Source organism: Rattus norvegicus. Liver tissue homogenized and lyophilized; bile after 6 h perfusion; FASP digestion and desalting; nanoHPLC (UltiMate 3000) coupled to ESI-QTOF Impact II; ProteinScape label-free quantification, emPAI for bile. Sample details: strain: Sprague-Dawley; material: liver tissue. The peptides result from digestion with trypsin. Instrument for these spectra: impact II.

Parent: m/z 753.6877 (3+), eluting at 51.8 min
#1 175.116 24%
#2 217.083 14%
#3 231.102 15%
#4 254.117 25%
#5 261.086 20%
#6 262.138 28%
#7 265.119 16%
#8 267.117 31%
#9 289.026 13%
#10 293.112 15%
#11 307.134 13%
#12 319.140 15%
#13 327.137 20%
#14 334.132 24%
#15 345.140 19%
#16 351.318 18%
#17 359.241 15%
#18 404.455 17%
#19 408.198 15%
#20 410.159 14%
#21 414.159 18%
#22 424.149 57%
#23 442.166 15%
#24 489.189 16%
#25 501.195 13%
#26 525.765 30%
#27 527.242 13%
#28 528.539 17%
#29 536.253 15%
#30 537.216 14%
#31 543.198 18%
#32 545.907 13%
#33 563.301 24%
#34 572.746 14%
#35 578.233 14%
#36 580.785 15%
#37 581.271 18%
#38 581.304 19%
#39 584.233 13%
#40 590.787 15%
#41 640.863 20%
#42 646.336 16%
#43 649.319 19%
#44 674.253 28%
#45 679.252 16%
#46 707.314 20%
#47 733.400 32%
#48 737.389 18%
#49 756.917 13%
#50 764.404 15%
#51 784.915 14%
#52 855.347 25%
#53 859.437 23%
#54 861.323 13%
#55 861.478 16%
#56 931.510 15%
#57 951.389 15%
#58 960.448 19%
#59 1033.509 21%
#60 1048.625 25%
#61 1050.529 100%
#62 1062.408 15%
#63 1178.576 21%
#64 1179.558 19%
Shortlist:
#1 GGETSEMYLIQPDTSSKPYR (90%)
PTMs: none | Molecular formula: C97H151N25O35S | Intensity explained: 31% | Protein match: Fibrinogen beta chain (Fgb, P14480) | Location: 236-255 | Measured neutral mass: 2258.041 Da | Order taken from the database: G1-T4, S5-L9, P12-T14, S15-Y19
Fragment ions: 175.12 -> y1 | 737.39 -> y6 | 1050.53 -> y9 | 525.77 -> y9++ | 1178.58 -> y10 | 646.34 -> y11++ | 345.14 -> b4 | 1033.51 -> y9-NH3 | 580.79 -> y10-H2O++ | 581.27 -> y10-NH3++ | 414.16 -> b5-H2O | 543.20 -> b6-H2O | 674.25 -> b7-H2O | 424.15 -> int EMY